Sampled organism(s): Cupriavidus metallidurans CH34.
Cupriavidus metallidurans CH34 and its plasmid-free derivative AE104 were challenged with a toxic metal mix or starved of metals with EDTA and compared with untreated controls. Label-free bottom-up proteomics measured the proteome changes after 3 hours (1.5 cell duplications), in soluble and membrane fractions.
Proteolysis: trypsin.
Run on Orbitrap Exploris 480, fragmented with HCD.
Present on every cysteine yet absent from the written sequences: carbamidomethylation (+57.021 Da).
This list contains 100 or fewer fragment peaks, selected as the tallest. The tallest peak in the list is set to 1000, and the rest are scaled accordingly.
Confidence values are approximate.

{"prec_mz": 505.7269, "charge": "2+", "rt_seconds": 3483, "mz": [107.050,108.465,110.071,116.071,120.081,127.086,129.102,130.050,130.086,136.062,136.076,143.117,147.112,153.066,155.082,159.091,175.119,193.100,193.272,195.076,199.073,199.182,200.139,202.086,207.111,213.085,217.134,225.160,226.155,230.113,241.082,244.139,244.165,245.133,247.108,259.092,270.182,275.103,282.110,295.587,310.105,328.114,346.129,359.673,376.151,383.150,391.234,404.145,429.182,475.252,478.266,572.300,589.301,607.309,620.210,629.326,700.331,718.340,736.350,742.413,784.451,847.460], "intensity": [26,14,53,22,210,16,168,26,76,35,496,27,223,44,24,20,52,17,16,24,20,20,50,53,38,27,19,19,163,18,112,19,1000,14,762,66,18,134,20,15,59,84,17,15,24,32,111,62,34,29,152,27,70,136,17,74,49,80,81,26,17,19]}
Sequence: [Gln->pyro-Glu]-QYEESFPK
Reliability: 0.99
Mods: cyclisation to pyroglutamate on the N-terminus
Elemental formula: C47H63N9O16
Mass error: -0.0 ppm
Share of listed intensity explained: 77%
Protein match: 5-methyltetrahydropteroyltriglutamate-homocysteine methyltransferase (metE, Q1LD42)
Position in protein: 234-241
Observed mass: 1009.439 Da
Order not fixed by the main ion series: Q1-Y2
Labelled peaks: 244.17 (y2), 247.11 (a2), 136.08 (Y immonium), 147.11 (y1), 120.08 (F immonium), 129.10 (y1-H2O), 226.16 (y2-H2O), 478.27 (y4), 607.31 (y5), 275.10 (b2), 241.08 (int(EE-H2O)), 391.23 (y3), 736.35 (y6), 718.34 (y6-H2O), 130.09 (y1-NH3), 589.30 (y5-H2O), 259.09 (int(EE)), 404.15 (b3), 376.15 (a3), 359.67 (y6-H2O++)